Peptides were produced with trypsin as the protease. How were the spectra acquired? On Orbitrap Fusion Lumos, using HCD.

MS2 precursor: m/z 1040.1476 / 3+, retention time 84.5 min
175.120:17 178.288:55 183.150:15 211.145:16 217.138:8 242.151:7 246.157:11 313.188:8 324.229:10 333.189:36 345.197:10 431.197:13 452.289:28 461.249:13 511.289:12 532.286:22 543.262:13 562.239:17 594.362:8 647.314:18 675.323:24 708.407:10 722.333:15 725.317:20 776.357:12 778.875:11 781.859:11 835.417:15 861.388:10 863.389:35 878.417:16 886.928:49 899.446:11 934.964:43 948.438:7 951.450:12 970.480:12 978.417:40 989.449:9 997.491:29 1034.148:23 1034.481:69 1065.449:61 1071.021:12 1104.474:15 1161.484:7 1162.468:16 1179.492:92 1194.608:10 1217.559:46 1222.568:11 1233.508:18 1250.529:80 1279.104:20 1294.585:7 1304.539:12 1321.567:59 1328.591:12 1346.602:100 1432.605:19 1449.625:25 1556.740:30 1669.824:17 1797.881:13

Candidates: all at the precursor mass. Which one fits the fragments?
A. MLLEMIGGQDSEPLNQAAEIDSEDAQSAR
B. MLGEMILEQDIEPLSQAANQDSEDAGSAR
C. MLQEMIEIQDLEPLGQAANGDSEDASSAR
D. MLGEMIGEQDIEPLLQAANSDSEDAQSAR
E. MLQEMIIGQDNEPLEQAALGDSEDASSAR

Best fit: D

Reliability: almost certain, 99%
Peaks accounted for:
mz,ion
175.12,y1
246.16,y2
333.19,y3
461.25,y4
532.29,y5
647.31,y6
776.36,y7
863.39,y8
978.42,y9
1065.45,y10
1179.49,y11
1250.53,y12
1321.57,y13
1449.63,y14
725.32,y14(2+)
781.86,y15(2+)
886.93,y17(2+)
951.45,y18(2+)
1222.57,y23(2+)
1279.10,y24(2+)
431.20,b4
562.24,b5
675.32,b6
861.39,b8
989.45,b9
1104.47,b10
1217.56,b11
1346.60,b12
1556.74,b14
1669.82,b15
1797.88,b16
1161.48,y11-H2O
1162.47,y11-NH3
1233.51,y12-NH3
1304.54,y13-NH3
1432.61,y14-NH3
878.42,y17-NH3(2+)
1328.59,b12-H2O
217.14,a2
1034.15,p-H2O(3+)
1034.48,p-NH3(3+)
183.15,internal PL-CO
211.15,internal PL
242.15,internal LQ
313.19,internal LQA
324.23,internal PLL
452.29,internal PLLQ
594.36,internal PLLQAA